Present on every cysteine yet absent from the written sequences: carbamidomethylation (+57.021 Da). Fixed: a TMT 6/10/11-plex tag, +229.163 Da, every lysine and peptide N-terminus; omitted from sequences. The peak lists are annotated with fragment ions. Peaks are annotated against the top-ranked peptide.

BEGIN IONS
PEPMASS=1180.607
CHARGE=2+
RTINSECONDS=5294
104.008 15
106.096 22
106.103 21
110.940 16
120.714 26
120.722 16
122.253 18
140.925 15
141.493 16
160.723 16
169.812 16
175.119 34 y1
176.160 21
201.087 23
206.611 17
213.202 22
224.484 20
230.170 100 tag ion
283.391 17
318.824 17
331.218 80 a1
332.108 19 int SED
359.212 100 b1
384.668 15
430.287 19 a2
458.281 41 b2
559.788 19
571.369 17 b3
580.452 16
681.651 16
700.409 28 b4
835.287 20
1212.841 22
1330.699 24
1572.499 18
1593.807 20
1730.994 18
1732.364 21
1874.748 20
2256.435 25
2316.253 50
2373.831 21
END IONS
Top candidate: EVLESEDAEEGLLTQLAER
P(correct): 90%
Modifications: only the fixed ones
Explained intensity: 40%
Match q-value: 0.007
Protein: LD24646p (pch2, Q8SX76)
Species: Drosophila melanogaster
Measured neutral mass: 2359.199 Da

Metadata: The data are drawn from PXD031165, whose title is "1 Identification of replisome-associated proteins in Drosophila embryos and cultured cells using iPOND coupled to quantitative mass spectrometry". Organism(s): Drosophila melanogaster. Sample details: material: whole embryos; time: 3-5 h after egg laying (post-MZT); extract: iPOND streptavidin pull-down of EdU-labelled nascent chromatin; multiplexed conditions: EdU pulse and thymidine chase replicates. The digesting enzyme was trypsin. Fragmentation | HCD.